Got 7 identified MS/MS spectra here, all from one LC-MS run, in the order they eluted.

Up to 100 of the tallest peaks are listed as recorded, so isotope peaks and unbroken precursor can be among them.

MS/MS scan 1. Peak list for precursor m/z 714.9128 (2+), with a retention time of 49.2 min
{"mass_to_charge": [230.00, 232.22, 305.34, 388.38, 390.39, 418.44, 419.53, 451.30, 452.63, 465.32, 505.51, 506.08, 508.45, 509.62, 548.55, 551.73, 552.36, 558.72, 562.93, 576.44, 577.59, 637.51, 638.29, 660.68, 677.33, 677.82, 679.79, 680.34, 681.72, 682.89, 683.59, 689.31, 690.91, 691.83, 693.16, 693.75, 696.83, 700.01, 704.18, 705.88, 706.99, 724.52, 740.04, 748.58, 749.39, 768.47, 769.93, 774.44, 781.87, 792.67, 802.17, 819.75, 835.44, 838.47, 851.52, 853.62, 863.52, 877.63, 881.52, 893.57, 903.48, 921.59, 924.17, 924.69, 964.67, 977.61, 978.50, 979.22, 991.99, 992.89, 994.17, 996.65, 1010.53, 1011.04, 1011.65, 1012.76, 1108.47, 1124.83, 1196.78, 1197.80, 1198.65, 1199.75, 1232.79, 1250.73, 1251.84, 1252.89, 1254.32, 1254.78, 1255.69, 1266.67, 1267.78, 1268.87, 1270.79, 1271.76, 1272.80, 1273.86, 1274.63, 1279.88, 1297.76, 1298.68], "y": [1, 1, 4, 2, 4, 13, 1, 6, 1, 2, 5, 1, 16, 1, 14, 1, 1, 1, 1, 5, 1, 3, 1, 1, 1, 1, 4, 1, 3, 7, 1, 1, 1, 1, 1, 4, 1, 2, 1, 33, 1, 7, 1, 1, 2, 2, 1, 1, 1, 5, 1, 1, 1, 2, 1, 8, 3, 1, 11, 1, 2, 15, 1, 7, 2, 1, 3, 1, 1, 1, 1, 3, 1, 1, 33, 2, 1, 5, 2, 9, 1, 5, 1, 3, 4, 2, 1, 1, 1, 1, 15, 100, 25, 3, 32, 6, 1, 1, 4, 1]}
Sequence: (+304.21)-LSAESEGK(+304.21), 99%
Matched peaks:
1011.65	y7
705.88	precursor-H2O 2+
508.45	y2
921.59	b6
548.55	a3
418.44	b1
853.62	y5
924.69	y6
724.52	y4
451.30	y1
576.44	b3
505.51	b2
792.67	b5
390.39	a1
637.51	y3
978.50	b7
1012.76	y7 M+1
509.62	y2 M+1
577.59	b3 M+1
419.53	b1 M+1

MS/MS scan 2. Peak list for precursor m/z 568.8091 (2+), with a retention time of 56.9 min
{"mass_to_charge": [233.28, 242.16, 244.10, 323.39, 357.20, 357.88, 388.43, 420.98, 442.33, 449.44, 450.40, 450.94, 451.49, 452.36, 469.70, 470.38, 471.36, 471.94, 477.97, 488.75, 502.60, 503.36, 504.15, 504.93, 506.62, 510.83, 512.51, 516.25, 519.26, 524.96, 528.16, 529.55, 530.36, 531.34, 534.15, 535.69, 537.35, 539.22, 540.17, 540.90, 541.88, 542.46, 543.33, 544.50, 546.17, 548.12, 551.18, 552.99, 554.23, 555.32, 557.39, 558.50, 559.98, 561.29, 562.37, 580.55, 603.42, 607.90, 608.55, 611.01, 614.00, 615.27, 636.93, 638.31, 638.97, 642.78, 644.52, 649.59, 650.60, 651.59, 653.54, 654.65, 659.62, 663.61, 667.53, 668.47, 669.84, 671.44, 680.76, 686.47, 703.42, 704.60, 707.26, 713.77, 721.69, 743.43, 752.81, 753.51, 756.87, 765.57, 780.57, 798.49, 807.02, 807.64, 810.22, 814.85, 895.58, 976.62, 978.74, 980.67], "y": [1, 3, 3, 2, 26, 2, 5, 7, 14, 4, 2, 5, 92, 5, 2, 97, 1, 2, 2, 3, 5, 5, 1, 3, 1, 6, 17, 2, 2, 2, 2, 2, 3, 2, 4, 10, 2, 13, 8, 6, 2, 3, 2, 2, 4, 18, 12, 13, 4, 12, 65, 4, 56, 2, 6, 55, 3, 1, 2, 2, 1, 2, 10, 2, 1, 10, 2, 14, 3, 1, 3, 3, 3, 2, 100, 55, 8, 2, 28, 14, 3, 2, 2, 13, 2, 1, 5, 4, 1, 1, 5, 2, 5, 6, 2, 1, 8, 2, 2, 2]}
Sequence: (+42.01)-AQDLSEK(+304.21), 99%
Matched peaks:
667.53	y3
470.38	b4
451.49	y1
557.39	b5
559.98	precursor-H2O 2+
580.55	y2
668.47	y3 M+1
357.20	b3
512.51	y6 2+
442.33	a4
649.59	y3-H2O
686.47	b6
895.58	y5
780.57	y4
558.50	b5 M+1
242.16	b2
471.36	b4 M+1

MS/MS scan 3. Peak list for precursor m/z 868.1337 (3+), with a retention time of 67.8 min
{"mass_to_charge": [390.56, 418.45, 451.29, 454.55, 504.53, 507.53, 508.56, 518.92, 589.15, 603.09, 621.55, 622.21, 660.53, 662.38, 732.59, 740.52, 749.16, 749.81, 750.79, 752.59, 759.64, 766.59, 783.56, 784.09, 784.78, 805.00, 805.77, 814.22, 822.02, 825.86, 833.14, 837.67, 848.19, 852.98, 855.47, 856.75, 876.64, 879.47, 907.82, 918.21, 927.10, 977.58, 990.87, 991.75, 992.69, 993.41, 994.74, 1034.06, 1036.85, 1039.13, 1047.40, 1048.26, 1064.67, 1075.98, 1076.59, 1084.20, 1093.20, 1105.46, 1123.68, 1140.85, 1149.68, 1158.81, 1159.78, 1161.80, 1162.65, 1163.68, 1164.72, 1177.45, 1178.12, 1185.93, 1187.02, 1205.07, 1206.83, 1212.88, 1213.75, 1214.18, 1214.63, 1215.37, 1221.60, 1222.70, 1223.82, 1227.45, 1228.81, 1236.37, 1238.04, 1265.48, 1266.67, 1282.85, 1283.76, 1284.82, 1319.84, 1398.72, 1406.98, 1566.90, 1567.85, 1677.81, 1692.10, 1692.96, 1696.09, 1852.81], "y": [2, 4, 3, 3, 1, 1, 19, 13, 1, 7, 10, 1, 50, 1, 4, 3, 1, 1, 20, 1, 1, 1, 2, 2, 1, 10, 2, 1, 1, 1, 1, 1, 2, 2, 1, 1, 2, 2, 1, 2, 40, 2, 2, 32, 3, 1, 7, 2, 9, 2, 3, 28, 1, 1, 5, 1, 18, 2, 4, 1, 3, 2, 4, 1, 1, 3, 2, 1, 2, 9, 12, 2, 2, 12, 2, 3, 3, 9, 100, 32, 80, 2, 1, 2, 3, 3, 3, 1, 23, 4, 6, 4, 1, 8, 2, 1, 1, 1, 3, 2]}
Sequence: (+304.21)-LGK(+304.21)EPADC(+57.02)EEDELGK(+304.21), 99%
Matched peaks:
660.53	b7 2+
927.10	b11 2+
991.75	b12 2+
1048.26	b13 2+
1283.76	y8
750.79	y4
508.56	y2
1093.20	y14 2+
518.92	b4 2+
1187.02	b6-H2O
805.00	b9 2+
621.55	y3
1036.85	b4
1566.90	y11
603.09	b6 2+
994.74	y6
1319.84	b7
1076.59	b14 2+
1398.72	y9
1284.82	y8 M+1
418.45	b1
1123.68	y7
732.59	y4-H2O
740.52	b8 2+
1266.67	y8-NH3
1696.09	y12
454.55	b3 2+
977.58	y6-NH3
1567.85	y11 M+1

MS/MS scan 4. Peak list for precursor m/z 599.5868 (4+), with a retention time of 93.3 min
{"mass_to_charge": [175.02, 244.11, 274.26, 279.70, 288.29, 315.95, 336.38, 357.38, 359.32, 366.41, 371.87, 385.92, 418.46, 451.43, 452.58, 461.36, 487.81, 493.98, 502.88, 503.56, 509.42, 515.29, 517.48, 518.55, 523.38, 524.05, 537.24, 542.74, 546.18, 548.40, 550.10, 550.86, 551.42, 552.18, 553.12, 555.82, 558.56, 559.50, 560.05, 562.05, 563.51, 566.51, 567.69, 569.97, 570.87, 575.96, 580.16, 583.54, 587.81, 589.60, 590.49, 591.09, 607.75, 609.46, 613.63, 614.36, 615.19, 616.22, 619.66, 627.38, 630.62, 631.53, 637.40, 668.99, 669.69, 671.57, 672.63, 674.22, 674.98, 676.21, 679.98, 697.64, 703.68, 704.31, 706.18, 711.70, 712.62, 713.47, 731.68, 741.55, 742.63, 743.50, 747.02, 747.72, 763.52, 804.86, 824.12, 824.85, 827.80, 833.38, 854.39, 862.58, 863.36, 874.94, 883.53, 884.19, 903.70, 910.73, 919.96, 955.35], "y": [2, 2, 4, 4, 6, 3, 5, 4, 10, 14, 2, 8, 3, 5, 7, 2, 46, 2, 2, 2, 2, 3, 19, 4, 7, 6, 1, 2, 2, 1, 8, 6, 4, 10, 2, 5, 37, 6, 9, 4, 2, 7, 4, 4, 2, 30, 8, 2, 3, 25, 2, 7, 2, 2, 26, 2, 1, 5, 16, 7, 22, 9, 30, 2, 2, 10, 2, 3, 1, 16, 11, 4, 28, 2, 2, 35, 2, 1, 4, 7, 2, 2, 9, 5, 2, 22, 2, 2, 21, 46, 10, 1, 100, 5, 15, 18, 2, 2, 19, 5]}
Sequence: (+304.21)-IVITGDAALDHDQALAQAIR, 99%
Matched peaks:
863.36	b14 2+
833.38	y16 2+
558.56	y5
711.70	y13 2+
637.40	b10 2+
703.68	a4
589.60	y17 3+
630.62	b3
804.86	y15 2+
827.80	b13 2+
919.96	b15 2+
517.48	b2
619.66	y11 2+
676.21	y12 2+
883.53	y17 2+
366.41	b4 2+
671.57	y6
359.32	y3
631.53	b3 M+1
747.02	y14 2+
288.29	y2
559.50	y5 M+1
518.55	b2 M+1
562.05	y10 2+
731.68	b4
418.46	b1
672.63	y6 M+1
763.52	b12 2+

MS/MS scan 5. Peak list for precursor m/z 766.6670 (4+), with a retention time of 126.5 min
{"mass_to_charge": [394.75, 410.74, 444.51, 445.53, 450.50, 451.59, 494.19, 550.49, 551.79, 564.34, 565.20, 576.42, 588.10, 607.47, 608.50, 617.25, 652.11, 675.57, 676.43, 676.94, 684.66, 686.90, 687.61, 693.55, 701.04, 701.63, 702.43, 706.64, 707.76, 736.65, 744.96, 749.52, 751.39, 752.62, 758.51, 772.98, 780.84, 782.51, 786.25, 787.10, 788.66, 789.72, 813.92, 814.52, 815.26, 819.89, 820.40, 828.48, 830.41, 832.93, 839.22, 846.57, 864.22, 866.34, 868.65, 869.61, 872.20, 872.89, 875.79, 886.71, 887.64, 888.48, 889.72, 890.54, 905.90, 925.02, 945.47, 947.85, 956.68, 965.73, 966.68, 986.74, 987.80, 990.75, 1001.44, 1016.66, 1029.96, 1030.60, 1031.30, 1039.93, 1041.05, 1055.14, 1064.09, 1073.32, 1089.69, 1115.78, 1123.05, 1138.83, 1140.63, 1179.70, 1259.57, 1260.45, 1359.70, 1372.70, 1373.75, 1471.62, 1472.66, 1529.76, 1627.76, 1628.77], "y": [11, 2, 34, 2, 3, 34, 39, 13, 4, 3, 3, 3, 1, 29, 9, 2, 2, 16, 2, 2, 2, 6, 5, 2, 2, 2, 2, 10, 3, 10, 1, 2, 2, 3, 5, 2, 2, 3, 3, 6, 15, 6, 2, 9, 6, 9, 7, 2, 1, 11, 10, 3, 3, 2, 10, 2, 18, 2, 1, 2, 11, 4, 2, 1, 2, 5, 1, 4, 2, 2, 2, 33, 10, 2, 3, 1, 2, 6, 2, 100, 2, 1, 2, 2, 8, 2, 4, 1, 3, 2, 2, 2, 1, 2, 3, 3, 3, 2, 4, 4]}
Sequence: (+304.21)-GDVVLVVPSDSEADQDAGWLVGVK(+304.21), 99%
Matched peaks:
1039.93	y17 2+
494.19	b7 2+
451.59	y1
444.51	b6 2+
986.74	b7
607.47	y3
675.57	b4
788.66	b5
550.49	y2
887.64	b6
706.64	y4
608.50	y3 M+1
819.89	y5
787.10	b13 2+
789.72	b5 M+1
888.48	b6 M+1
947.85	y15 2+
707.76	y4 M+1
576.42	b3
846.57	y13 2+
676.43	b4 M+1

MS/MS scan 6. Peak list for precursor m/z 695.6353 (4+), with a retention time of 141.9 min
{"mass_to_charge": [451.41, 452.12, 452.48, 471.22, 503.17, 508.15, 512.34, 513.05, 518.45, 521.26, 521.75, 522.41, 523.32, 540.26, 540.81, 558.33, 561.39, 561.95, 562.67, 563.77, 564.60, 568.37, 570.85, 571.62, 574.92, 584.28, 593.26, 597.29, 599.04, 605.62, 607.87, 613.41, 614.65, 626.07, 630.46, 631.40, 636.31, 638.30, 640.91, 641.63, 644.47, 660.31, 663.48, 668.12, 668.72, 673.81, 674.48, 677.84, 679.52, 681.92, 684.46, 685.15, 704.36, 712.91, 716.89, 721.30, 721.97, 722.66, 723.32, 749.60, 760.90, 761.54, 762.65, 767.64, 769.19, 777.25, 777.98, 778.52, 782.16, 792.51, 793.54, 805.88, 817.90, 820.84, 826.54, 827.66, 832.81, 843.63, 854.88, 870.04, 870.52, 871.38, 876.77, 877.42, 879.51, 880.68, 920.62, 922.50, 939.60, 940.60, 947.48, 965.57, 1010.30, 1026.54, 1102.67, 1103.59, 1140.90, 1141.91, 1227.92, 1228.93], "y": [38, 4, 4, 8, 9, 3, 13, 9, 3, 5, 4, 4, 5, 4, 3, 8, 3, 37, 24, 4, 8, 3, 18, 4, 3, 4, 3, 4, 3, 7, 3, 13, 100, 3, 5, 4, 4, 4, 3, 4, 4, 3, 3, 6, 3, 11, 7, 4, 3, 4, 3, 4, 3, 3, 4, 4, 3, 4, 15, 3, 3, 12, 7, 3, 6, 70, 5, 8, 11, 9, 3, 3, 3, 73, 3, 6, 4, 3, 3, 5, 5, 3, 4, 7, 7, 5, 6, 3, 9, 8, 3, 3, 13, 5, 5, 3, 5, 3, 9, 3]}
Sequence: (+304.21)-FPDYLTVSPPIGDLQAFYK(+304.21), 99%
Matched peaks:
614.65	y2 or b8 2+
820.84	y12 2+
777.25	y11 2+
451.41	y1
570.85	b7 2+
1010.30	b16 2+
761.54	y3
762.65	y3 M+1

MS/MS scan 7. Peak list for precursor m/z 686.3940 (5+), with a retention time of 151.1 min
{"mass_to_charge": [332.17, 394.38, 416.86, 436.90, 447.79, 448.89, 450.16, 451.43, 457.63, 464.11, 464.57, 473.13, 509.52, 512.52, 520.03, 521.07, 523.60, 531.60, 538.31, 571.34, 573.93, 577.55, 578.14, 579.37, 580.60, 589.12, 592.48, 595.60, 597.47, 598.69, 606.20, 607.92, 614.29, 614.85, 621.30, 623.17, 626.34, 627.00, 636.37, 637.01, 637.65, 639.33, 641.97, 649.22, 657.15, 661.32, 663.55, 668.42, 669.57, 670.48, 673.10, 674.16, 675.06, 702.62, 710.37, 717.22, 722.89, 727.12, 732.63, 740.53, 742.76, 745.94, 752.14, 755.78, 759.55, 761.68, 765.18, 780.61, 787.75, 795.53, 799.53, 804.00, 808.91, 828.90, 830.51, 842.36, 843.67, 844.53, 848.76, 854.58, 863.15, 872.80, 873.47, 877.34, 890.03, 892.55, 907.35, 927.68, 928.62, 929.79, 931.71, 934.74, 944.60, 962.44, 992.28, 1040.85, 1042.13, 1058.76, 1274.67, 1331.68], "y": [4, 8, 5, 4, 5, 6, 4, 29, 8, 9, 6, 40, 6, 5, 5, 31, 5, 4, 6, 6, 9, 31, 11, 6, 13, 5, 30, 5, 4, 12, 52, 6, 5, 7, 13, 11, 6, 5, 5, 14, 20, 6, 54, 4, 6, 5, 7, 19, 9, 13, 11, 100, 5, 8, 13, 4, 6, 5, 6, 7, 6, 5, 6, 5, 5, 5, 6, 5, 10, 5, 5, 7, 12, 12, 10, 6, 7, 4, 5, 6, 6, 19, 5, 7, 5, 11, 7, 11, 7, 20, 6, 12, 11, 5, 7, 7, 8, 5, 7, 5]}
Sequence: (+304.21)-VPLPSEILGPVDQYLGVPYAAPPIGEK(+304.21), 90%
Matched peaks:
674.16	y10 2+
606.20	b9 2+
473.13	y6 2+
577.55	b8 2+
521.07	b7 2+
451.43	y1
637.65	y3
580.60	y2
808.91	y13 2+
927.68	b6
944.60	y6
830.51	y5-NH3
928.62	b6 M+1
1040.85	b7
780.61	b5-H2O

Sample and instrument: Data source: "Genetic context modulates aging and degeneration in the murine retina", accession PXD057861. The sample was obtained from Mus musculus. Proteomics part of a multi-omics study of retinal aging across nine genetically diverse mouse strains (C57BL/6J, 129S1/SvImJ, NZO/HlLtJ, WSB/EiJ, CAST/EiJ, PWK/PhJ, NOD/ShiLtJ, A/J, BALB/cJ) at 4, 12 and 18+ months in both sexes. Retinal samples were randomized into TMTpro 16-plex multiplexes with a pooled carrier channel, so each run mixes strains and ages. The digest was prepared with trypsin. Data were collected with CID fragmentation on Orbitrap Eclipse. Low-resolution MS/MS; allow 0.5 m/z on fragment masses.